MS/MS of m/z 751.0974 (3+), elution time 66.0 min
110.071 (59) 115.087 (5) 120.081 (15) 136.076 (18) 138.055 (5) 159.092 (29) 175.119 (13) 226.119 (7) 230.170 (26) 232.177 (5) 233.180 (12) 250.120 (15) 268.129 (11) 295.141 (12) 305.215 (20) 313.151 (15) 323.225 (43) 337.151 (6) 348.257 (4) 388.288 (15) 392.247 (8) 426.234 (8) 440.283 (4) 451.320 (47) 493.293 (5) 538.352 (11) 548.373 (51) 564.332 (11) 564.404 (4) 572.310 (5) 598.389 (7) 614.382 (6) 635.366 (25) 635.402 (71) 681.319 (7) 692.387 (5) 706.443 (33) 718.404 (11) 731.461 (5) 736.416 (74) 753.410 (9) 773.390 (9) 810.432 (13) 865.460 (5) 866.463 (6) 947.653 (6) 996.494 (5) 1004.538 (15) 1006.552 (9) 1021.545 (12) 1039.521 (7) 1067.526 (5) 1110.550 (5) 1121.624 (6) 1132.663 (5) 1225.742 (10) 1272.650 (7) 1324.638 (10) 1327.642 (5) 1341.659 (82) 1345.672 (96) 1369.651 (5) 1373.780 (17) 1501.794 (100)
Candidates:
#1 [TMTpro]-STAATPSTVPTNIAPSK[TMTpro] (prob. 0.99)
PTMs: a TMTpro tag on the N-terminus and a TMTpro tag on K17 | Chemical formula: C86[13C]14H169N21[15N]4O32 | Bond coverage: 10 of 16 | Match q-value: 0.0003 | Source protein: Mitochondrial antiviral-signaling protein (Mavs, Q66HG9) | Residues: 312-328 | Species: Rattus norvegicus | Observed mass: 2250.270 Da
Ion assignments: 295.141 (int(PTN-H2O)); 305.215 (intact tag); 313.151 (int(PTN)); 392.247 (b1); 426.234 (int(PTNI)); 451.320 (y1); 493.293 (b2); 538.352 (y2); 564.332 (b3); 635.366 (b4); 635.402 (y3); 706.443 (y4); 718.404 (b5-H2O); 736.416 (b5); 1021.545 (b8)
Looks chimeric with: [TMTpro]-GLYDGPVHEVM[Oxidation]LPAK[TMTpro]PGSGTQAR, 4+, precursor 751.91. Ions: 175.119 (y1); 753.410 (b4); 773.390 (y8); 810.432 (b5); 1006.552 (b7); 1272.650 (b9); 1373.780 (y11)

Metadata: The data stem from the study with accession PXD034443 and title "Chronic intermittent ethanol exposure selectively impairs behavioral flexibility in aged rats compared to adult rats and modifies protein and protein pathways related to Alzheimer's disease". The material is from Rattus norvegicus. The digestion used trypsin. Instrument = Q Exactive HF.